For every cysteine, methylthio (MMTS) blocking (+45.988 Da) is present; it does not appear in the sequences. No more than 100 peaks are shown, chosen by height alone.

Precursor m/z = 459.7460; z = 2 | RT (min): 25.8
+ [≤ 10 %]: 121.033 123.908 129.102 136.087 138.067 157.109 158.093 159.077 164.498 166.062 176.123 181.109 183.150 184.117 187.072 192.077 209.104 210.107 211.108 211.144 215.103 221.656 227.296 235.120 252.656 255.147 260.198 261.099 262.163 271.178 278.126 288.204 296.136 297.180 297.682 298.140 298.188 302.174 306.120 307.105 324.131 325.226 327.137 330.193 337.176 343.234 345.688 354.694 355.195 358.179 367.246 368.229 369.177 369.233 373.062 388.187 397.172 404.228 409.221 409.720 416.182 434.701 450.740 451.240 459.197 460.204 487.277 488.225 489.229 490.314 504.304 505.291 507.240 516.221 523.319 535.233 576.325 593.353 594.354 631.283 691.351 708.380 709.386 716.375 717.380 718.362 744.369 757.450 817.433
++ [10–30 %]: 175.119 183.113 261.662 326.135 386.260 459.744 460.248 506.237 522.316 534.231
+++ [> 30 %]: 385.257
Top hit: [Glu->pyro-Glu]-EVDAHPIR
Est. probability: 35%
Could also be: nothing close
Measured neutral mass: 917.477 Da
Identified fragments:
385.257,y3
459.744,precursor^2
506.237,a5
175.119,y1
522.316,y4
261.662,y4^2
183.113,a2
326.135,b3
534.231,b5
386.260,y3 isotope
460.248,precursor^2 isotope
708.380,y6
209.104,internal-AH
297.180,y5^2
593.353,y5
211.108,b2
354.694,y6^2
368.229,y3-17
181.109,internal-AH-28
288.204,y2
507.240,a5 isotope
523.319,y4 isotope
367.246,y3-18
183.150,internal-PI-28
262.163,y4^2 isotope
450.740,precursor-18^2
709.386,y6 isotope
158.093,y1-17
535.233,b5 isotope
369.177,a4
324.131,internal-DAH
211.144,internal-PI
594.354,y5 isotope
355.195,y6^2 isotope
184.117,a2 isotope
210.107,internal-AH isotope
297.682,y5^2 isotope
176.123,y1 isotope
744.369,b7
631.283,b6
271.178,y2-17
327.137,b3 isotope
716.375,a7
691.351,y6-17
235.120,internal-HP
504.304,y4-18
404.228,y7^2
397.172,b4
505.291,y4-17
159.077,internal-DA-28
369.233,y3-17 isotope
157.109,y1-18
298.140,a3
576.325,y5-17
345.688,y6-18^2
215.103,internal-VD
717.380,a7 isotope
516.221,b5-18
187.072,internal-DA
451.240,precursor-18^2 isotope

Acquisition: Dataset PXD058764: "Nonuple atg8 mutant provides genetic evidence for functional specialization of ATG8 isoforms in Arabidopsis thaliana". The sample was sourced from Arabidopsis thaliana. Experimental condition: strain: Col-0; material: seedlings, 7-day-old; extract: streptavidin pull-down of biotinylated proteins, on-bead trypsin digest. Proteins were subjected to digestion with trypsin. Fragmentation was carried out by HCD, with Orbitrap Exploris 480 as the instrument.